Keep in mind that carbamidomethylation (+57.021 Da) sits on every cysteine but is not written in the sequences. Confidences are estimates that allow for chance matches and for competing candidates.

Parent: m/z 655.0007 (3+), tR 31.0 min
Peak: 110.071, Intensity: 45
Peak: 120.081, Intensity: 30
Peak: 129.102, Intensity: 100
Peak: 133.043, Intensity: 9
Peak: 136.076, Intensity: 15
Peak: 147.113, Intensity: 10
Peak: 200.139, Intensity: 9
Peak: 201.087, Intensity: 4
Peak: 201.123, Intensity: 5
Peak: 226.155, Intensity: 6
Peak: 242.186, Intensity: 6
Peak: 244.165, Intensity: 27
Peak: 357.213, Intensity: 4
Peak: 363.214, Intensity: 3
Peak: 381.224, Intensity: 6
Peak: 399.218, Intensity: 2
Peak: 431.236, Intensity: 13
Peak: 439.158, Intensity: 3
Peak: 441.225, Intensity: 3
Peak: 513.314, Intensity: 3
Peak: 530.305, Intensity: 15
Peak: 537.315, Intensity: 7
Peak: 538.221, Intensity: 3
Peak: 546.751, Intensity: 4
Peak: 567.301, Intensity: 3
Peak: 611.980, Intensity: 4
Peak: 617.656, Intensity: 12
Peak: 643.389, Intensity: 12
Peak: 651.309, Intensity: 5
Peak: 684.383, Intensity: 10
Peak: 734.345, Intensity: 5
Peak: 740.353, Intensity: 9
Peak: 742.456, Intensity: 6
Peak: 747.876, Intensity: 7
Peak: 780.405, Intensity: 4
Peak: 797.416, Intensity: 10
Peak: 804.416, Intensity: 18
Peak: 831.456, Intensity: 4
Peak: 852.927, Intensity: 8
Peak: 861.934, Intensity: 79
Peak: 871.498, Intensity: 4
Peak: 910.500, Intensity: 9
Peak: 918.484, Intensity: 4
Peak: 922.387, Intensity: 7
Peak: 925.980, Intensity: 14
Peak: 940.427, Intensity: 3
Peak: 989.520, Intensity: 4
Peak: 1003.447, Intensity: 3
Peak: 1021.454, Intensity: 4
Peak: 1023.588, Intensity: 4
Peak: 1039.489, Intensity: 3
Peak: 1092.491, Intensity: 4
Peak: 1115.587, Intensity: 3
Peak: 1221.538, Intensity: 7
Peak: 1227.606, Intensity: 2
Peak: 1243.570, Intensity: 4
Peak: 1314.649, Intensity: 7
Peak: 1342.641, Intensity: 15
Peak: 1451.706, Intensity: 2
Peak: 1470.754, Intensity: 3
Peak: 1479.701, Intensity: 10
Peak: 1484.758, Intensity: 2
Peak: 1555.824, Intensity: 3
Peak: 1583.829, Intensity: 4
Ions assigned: 110.071 -> H immonium, 363.214 -> y7-NH3++, 431.236 -> y4+, 530.305 -> y5+, 546.751 -> b11++, 643.389 -> y6+, 742.456 -> y7+, 871.498 -> y8+, 922.387 -> b9+, 1003.447 -> b10-H2O+, 1021.454 -> b10+, 1023.588 -> y10-H2O+, 1092.491 -> b11+, 1221.538 -> b12+
Likeliest peptide: VAEAHDPDSVAEVLVGQAR [90%]
Formula: C83H135N25O30
Bonds covered: 7 of 18
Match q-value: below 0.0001
Measured neutral mass: 1961.980 Da
Stretches of unproven order: V1-S9, G16-R19

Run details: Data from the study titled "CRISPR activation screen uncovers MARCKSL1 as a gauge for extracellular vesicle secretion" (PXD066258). The analysed material came from Homo sapiens. Proteolytic enzyme: trypsin. Fragmented using HCD.